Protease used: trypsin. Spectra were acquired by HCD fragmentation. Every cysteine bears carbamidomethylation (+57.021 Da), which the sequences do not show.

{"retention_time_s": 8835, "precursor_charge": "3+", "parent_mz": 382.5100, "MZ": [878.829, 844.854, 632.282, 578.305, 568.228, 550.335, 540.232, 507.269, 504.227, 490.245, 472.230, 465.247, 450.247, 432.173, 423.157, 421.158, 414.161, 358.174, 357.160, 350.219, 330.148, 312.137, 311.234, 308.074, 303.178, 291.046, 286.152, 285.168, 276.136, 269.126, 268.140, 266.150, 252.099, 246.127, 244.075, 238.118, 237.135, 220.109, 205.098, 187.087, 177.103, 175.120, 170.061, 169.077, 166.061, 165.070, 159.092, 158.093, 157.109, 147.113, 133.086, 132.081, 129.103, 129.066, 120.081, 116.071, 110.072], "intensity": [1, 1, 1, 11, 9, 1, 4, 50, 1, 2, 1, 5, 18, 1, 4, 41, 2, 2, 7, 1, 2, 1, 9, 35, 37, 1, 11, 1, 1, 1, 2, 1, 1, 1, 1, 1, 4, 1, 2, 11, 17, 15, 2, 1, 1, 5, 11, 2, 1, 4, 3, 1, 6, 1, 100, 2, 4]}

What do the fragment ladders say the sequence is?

Precursor record: m/z 382.5100 | charge 3+ | neutral mass 1144.508 Da.

The y ions, taken from the C-terminus, build up from water plus a proton (19.018):
y1 175.120: +156.102 = R
y2 303.178: +128.058 = Q
y3 450.247: +147.069 = F
y4 507.269: +57.022 = G
y5 578.305: +71.036 = A
From the end of the y ladder to the whole peptide (MH+): 567.21 = a gap, not read here

b series (read from the N-terminus; start 1.007, a proton):
b2 308.074: +307.067 = a gap (could be C(+57.02) + M(+15.99), in either order)
b3 421.158: +113.084 = L/I
b4 568.228: +147.070 = F

From these steps alone: [307.067]LFAGFQR. L is written for L/I.

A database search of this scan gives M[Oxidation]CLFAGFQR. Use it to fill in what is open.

307.067: M[Oxidation]C[Carbamidomethyl], 307.066 by calculation
The peptide's calculated mass is 1144.516 Da.

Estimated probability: 0.90
Peak annotations: y1 (175.120) | y2 (303.178) | y3 (450.247) | y4 (507.269) | y5 (578.305) | b2 (308.074) | b3 (421.158) | b4 (568.228) | y1-H2O (157.109) | y1-NH3 (158.093) | y2-H2O (285.168) | y2-NH3 (286.152) | y4-NH3 (490.245) | b2-CH4SO (244.075) | b3-CH4SO (357.160) | b4-CH4SO (504.227) | a4 (540.232) | internal AG (129.066) | internal GF-CO (177.103) | internal GF (205.098) | internal FQ (276.136) | Imm-F (120.081)